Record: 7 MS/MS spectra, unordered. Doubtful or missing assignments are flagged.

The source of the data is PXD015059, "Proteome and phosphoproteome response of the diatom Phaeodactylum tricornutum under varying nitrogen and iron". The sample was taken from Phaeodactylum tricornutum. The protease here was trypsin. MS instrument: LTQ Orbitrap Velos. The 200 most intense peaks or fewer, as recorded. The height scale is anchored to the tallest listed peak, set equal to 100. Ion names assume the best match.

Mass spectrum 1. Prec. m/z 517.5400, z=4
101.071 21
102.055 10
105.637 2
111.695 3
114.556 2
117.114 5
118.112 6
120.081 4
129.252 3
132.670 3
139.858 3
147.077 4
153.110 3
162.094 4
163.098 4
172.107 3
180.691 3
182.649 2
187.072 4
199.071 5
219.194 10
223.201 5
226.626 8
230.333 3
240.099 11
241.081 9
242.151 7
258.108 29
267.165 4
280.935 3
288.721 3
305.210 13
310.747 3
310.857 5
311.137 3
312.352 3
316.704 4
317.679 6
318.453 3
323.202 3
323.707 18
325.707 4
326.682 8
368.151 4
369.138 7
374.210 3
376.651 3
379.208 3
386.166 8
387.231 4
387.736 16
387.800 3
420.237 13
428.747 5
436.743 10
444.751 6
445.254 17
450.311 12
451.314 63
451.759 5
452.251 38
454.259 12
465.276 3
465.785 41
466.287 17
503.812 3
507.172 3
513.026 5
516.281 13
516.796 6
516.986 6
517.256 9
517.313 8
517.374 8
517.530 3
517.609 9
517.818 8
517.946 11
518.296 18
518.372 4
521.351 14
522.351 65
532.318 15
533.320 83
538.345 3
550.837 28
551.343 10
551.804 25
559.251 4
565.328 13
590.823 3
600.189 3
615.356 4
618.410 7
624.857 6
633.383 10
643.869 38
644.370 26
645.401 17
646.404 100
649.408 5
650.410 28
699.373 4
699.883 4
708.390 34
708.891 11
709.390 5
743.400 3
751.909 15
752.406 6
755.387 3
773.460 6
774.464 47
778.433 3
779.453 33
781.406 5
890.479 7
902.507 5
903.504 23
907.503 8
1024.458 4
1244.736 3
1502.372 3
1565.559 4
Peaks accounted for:
imm E: 102.055
tag reporter: 117.114
tag reporter: 118.112
intact tag: 305.210
y5+++: 310.857
y1: 451.314
b1: 452.251
y5++: 465.785
y5++ M+1: 466.287
p-H2O++++: 513.026
y7++: 550.837
y7++ M+1: 551.343
b2: 565.328
y8++: 615.356
y9++: 643.869
y9++ M+1: 644.370
y10-H2O++: 699.373
y10++: 708.390
y10++ M+1: 708.891
y10++ M+2: 709.390
y11-NH3++: 743.400
y11++: 751.909
y11++ M+1: 752.406
b4: 781.406
Best match: [+304.2054]-M[+15.9949]ISEGEGLPERPK[+304.2054] (confidence 90%)
Formula: C75[13C]14H151N23[15N]2O28S; Theoretical neutral mass: 2066.1291 Da; Precursor error: +0.8 ppm

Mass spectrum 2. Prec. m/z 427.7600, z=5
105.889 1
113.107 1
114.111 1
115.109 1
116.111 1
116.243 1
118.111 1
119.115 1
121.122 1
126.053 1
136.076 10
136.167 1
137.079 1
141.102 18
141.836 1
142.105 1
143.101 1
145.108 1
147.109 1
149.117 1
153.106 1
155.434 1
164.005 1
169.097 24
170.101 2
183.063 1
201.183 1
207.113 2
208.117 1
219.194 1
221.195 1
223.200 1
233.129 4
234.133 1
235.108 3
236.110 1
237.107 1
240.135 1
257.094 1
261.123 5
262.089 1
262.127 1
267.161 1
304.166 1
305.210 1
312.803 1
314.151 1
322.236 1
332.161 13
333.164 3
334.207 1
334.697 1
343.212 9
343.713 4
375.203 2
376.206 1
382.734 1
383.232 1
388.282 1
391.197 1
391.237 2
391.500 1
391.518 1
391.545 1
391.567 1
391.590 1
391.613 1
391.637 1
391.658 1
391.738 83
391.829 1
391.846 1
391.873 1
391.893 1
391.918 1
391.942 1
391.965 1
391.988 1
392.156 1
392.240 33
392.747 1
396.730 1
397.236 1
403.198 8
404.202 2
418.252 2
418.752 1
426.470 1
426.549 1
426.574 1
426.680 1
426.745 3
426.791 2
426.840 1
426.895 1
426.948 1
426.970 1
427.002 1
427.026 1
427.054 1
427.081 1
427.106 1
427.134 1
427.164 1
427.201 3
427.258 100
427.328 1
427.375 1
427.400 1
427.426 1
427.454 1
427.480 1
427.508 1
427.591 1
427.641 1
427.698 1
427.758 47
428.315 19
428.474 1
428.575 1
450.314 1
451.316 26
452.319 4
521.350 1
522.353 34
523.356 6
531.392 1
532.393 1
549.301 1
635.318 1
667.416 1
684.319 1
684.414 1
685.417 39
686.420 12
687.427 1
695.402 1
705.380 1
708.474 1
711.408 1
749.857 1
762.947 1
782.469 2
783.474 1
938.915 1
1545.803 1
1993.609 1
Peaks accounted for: nothing assigned
Best match: unidentified

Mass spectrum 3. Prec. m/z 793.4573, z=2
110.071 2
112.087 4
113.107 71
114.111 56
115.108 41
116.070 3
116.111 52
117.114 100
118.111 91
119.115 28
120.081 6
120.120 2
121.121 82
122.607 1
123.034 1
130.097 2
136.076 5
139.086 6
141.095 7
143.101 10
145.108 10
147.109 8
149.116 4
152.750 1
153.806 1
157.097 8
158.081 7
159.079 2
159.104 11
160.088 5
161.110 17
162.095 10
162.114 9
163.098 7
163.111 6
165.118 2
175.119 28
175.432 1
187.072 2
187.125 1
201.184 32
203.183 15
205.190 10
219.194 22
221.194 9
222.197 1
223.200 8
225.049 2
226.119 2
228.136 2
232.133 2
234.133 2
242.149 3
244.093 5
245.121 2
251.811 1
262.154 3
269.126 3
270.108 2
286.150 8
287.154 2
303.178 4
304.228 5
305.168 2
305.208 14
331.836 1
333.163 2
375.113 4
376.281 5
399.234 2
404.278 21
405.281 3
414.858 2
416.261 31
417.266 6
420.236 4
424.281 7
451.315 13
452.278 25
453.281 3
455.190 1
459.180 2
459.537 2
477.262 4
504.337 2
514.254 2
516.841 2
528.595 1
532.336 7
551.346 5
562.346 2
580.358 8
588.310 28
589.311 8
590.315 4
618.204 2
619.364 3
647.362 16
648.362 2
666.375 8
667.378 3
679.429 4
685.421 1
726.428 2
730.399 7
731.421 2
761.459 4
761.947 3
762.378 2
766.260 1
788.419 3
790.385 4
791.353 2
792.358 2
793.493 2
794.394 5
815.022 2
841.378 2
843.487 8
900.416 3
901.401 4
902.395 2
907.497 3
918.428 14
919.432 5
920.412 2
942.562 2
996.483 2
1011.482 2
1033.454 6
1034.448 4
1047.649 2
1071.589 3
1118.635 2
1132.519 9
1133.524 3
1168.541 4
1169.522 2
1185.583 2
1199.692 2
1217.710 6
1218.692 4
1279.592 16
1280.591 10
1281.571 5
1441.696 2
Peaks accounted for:
tag reporter: 113.107
tag reporter: 114.111
tag reporter: 115.108
tag reporter: 116.111
tag reporter: 117.114
tag reporter: 118.111
tag reporter: 119.115
tag reporter: 120.120
tag reporter: 121.121
intact tag: 305.208
a1: 376.281
b1: 404.278
b1 M+1: 405.281
y1: 451.315
a2: 504.337
b2: 532.336
y2-H2O: 562.346
y2: 580.358
a3: 619.364
b3: 647.362
b3 M+1: 648.362
y3: 679.429
b4-CH4SO: 730.399
b5-CH4SO: 843.487
b7-CH4SO: 1071.589
y7-CH4SO: 1118.635
Best match: [+304.2054]-VQDM[+15.9949]LVEK[+304.2054] (confidence 65%)

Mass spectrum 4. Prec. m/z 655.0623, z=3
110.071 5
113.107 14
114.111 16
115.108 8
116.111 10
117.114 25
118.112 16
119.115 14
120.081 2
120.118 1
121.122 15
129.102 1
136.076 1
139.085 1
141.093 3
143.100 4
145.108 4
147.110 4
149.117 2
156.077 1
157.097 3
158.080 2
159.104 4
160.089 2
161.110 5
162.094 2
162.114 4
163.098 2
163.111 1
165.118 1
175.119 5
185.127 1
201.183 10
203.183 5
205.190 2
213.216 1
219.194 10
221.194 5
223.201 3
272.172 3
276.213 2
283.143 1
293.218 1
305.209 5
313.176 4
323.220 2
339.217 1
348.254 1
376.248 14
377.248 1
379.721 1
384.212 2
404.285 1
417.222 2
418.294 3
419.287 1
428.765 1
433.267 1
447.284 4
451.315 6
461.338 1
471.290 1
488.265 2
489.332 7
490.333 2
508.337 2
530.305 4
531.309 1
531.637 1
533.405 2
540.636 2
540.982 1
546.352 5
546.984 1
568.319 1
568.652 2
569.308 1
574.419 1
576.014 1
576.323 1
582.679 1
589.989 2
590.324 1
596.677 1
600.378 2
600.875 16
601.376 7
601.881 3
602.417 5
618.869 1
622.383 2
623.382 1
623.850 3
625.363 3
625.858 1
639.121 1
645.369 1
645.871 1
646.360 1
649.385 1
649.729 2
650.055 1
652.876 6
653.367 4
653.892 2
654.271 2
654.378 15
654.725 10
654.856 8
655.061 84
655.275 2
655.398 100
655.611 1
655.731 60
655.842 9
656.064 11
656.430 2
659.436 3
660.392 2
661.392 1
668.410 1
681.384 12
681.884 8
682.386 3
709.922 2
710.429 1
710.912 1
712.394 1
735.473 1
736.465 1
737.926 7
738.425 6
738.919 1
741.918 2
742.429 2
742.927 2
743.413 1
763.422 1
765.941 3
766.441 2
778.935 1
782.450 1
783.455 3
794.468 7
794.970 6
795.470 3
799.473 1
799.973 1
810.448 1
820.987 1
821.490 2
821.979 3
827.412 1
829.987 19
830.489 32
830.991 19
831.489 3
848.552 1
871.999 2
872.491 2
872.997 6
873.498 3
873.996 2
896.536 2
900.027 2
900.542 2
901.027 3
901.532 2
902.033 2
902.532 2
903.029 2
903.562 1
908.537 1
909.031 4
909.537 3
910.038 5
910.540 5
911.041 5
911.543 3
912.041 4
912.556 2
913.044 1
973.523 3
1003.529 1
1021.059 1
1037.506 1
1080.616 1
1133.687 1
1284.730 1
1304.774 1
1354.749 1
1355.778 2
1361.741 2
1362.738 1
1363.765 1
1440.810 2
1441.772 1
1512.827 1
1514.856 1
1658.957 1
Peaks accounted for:
tag reporter: 113.107
tag reporter: 114.111
tag reporter: 115.108
tag reporter: 116.111
tag reporter: 117.114
tag reporter: 118.112
tag reporter: 119.115
tag reporter: 120.118
tag reporter: 121.122
a1: 348.254
b1: 376.248
b1 M+1: 377.248
y1: 451.315
a2: 461.338
b2: 489.332
b2 M+1: 490.333
a3: 574.419
b3: 602.417
p-NH3+++: 649.385
y9++: 652.876
p+++: 655.061
p+++ M+1: 655.398
p+++ M+2: 655.731
p+++ M+3: 656.064
b4: 659.436
y10++: 681.384
y10++ M+1: 681.884
y10++ M+2: 682.386
y11++: 737.926
y11++ M+1: 738.425
y12++: 794.468
y12++ M+1: 794.970
y12++ M+2: 795.470
Best match: [+304.2054]-ALLGPQGC[+57.0215]AALRK[+304.2054] (confidence 60%)

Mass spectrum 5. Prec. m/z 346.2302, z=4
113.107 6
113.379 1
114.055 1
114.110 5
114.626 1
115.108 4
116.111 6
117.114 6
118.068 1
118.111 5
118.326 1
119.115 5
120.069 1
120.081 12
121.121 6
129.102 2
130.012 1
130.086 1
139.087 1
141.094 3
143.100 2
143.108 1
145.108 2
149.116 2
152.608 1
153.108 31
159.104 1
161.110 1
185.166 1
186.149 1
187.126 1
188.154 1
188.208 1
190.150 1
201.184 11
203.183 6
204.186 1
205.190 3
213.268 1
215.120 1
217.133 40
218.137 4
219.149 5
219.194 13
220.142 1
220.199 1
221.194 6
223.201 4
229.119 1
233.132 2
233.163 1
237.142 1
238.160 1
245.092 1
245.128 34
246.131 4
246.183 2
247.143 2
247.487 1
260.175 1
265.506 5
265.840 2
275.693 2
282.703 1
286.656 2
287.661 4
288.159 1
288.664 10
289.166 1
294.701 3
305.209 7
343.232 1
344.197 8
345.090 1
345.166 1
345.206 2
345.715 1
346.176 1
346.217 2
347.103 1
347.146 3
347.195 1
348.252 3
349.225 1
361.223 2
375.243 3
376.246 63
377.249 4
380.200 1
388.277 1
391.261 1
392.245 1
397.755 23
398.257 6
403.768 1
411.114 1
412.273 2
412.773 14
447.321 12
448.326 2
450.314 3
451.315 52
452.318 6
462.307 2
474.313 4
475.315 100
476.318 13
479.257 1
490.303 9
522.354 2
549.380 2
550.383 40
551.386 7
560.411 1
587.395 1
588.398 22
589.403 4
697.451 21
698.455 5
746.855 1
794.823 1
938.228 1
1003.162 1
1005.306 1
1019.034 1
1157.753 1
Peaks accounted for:
tag reporter: 113.107
tag reporter: 114.110
tag reporter: 115.108
tag reporter: 116.111
tag reporter: 117.114
tag reporter: 118.111
tag reporter: 119.115
tag reporter: 121.121
int. PF-CO: 217.133
int. PF-CO M+1: 218.137
int. FV-CO: 219.149
int. PF: 245.128
int. PF M+1: 246.131
int. FV: 247.143
y2++: 275.693
intact tag: 305.209
int. PFV: 344.197
a1: 348.252
y3++: 349.225
b1: 376.246
b1 M+1: 377.249
y4++: 397.755
y4++ M+1: 398.257
a2: 447.321
a2 M+1: 448.326
y1: 451.315
y1 M+1: 452.318
b2: 475.315
b2 M+1: 476.318
y2: 550.383
y2 M+1: 551.386
b3: 588.398
b3 M+1: 589.403
y3: 697.451
y3 M+1: 698.455
Best match: [+304.2054]-AVIPFVK[+304.2054] (confidence 90%)
Formula: C53[13C]14H112N14[15N]2O14; Theoretical neutral mass: 1380.8954 Da; Precursor error: -2.7 ppm

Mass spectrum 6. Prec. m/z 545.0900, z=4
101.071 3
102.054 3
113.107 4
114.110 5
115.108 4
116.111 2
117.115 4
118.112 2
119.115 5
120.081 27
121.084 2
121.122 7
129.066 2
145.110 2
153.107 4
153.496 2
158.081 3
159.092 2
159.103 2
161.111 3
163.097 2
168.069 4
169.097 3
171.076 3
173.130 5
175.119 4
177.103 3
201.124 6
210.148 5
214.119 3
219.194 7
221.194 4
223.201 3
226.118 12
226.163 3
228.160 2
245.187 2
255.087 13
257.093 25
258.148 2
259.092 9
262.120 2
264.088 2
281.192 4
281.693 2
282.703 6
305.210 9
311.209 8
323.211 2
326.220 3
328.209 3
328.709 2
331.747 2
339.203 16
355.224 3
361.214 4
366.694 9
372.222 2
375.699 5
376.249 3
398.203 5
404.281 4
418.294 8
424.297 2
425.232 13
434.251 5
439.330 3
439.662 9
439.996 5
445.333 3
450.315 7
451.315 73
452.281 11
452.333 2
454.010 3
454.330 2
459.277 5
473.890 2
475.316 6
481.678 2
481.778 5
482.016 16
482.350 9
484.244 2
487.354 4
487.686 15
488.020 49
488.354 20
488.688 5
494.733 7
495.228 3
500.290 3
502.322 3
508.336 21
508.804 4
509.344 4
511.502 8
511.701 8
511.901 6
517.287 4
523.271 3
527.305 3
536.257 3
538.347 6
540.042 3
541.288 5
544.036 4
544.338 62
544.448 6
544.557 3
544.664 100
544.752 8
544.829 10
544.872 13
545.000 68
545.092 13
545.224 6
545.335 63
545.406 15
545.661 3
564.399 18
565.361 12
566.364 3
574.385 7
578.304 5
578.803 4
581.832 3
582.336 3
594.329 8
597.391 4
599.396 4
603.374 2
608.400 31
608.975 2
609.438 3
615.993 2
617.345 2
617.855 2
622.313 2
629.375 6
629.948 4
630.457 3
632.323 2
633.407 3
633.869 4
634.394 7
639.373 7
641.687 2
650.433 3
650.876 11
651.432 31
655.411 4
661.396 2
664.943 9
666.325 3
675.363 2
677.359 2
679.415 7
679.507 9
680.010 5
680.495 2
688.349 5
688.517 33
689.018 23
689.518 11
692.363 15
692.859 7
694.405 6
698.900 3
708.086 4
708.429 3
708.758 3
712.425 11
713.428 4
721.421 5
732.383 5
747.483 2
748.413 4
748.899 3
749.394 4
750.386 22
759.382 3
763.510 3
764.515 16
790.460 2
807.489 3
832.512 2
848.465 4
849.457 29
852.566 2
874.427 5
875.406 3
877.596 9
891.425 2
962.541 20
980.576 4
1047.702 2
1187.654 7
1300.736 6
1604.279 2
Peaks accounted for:
imm Q: 101.071
tag reporter: 113.107
tag reporter: 114.110
tag reporter: 115.108
tag reporter: 116.111
tag reporter: 117.115
tag reporter: 118.112
tag reporter: 119.115
tag reporter: 121.122
int. PAG: 226.118
y1++: 226.163
y2++: 282.703
intact tag: 305.210
y3++: 326.220
int. LPAG: 339.203
y1: 451.315
b2-NH3: 517.287
y2: 564.399
y9-H2O++: 599.396
y9++: 608.400
y3: 651.432
y10++: 664.943
b4-NH3: 732.383
y4-NH3: 747.483
y4: 764.515
b5: 848.465
y5: 877.596
y7: 1047.702
Best match: [+304.2054]-QTSQVLPAGLILSIK[+304.2054] with an M+1 precursor (confidence 75%)

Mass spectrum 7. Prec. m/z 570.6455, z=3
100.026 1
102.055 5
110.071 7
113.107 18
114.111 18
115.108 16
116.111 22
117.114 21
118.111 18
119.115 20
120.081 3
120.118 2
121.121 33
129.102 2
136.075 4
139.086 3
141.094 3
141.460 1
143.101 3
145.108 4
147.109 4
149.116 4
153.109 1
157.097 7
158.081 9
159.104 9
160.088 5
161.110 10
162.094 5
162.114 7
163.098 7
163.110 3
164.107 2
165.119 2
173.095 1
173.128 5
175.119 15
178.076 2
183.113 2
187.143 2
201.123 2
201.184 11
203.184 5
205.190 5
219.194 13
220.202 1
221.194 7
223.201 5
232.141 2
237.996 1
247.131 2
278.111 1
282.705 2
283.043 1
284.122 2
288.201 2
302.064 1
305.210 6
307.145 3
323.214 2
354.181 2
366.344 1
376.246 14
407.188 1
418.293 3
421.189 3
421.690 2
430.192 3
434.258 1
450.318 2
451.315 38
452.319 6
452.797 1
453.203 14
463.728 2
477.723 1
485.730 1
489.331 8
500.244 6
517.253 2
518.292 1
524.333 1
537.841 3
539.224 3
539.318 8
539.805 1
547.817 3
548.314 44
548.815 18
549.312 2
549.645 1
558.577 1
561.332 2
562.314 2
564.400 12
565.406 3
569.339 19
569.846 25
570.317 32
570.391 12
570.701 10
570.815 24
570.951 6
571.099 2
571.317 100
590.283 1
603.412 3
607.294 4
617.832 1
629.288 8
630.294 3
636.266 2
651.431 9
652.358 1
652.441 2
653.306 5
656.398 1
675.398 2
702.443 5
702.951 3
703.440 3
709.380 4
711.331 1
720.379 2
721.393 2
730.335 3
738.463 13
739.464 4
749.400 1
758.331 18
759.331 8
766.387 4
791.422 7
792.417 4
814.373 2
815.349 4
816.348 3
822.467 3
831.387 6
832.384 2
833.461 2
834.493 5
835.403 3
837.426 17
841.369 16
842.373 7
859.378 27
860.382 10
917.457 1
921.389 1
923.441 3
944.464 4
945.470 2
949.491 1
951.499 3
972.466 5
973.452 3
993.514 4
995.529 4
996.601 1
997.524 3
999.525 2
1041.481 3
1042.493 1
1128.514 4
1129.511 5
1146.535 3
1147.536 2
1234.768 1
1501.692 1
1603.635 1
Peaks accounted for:
a1: 102.055
tag reporter: 113.107
tag reporter: 114.111
tag reporter: 115.108
tag reporter: 116.111
tag reporter: 117.114
tag reporter: 118.111
tag reporter: 119.115
tag reporter: 120.118
tag reporter: 121.121
y2++: 282.705
intact tag: 305.210
b7-H2O++: 421.189
b7-H2O++ M+1: 421.690
b7++: 430.192
y1: 451.315
y1 M+1: 452.319
b8-H2O++: 477.723
b4: 500.244
y2: 564.400
y2 M+1: 565.406
b5: 629.288
b5 M+1: 630.294
y3: 651.431
a6: 730.335
y4: 738.463
y4 M+1: 739.464
b6: 758.331
b6 M+1: 759.331
a7: 831.387
a7 M+1: 832.384
b7-H2O: 841.369
b7-H2O M+1: 842.373
b7: 859.378
b7 M+1: 860.382
a8: 944.464
a8 M+1: 945.470
b8: 972.466
b9-H2O: 1041.481
b9-H2O M+1: 1042.493
b10-H2O: 1128.514
b10-NH3: 1129.511
b10: 1146.535
b10 M+1: 1147.536
Best match: [+42.0106]-SRVDEETLSSLK[+304.2054] (confidence 95%)
Formula: C65[13C]7H124N19[15N]O27; Theoretical neutral mass: 1708.9150 Da; Precursor error: -0.2 ppm